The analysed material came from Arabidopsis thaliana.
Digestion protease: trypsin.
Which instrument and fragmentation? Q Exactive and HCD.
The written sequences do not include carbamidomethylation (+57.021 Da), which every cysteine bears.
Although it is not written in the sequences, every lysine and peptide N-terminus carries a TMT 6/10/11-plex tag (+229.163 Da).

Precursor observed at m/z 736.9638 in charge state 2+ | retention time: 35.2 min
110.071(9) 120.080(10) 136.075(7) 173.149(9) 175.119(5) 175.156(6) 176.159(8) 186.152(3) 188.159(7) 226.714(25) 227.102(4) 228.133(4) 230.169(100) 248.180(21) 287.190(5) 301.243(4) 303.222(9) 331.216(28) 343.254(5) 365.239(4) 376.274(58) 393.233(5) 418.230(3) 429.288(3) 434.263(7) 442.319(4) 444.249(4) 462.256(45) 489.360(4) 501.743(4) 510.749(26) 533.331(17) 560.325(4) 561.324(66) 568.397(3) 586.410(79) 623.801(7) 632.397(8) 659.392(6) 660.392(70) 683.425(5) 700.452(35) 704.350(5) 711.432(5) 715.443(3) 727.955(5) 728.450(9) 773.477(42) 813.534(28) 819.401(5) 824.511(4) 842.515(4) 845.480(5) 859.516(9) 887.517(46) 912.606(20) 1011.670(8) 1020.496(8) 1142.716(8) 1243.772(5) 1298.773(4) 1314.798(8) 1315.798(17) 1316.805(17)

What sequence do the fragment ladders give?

Precursor at m/z 736.9638 and 2+, hence neutral mass 1471.913 Da.

y series (read from the C-terminus; start 19.018, water plus a proton):
y1 376.274: +357.256 = K(+229.16)
y2 489.360: +113.086 = L/I
y3 586.410: +97.050 = P
y4 700.452: +114.042 = N
y5 813.534: +113.082 = L/I
y6 912.606: +99.072 = V
y7 1011.670: +99.064 = V
y8 1142.716: +131.046 = M
Last y -> MH+ (whole peptide): 330.20 = T with the terminal +229.16

Reading from the N-terminal end, the b series starts at a proton (1.007):
b1 331.216: +330.209 = T with the terminal +229.16
b2 462.256: +131.040 = M
b3 561.324: +99.068 = V
b4 660.392: +99.068 = V
b5 773.477: +113.085 = L/I
b6 887.517: +114.040 = N
Remainder from the last b ion to MH+ minus water: 567.39 = a stretch of undetermined residues

It matches TMVVLNPLK, which is 1471.920 Da by calculation. The steps do not tell L from I, so the letters chosen there are not shown by the ladders.

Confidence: almost certain, 99%
Matched peaks:
m/z 228.133: LN internal
m/z 230.169: tag ion
m/z 303.222: a1
m/z 331.216: b1
m/z 376.274: y1
m/z 434.263: a2
m/z 444.249: b2-H2O
m/z 462.256: b2
m/z 489.360: y2
m/z 533.331: a3
m/z 561.324: b3
m/z 568.397: y3-H2O
m/z 586.410: y3
m/z 632.397: a4
m/z 660.392: b4
m/z 683.425: y4-NH3
m/z 700.452: y4
m/z 727.955: p-H2O++
m/z 728.450: p-NH3++
m/z 773.477: b5
m/z 813.534: y5
m/z 859.516: a6
m/z 887.517: b6
m/z 912.606: y6
m/z 1011.670: y7
m/z 1142.716: y8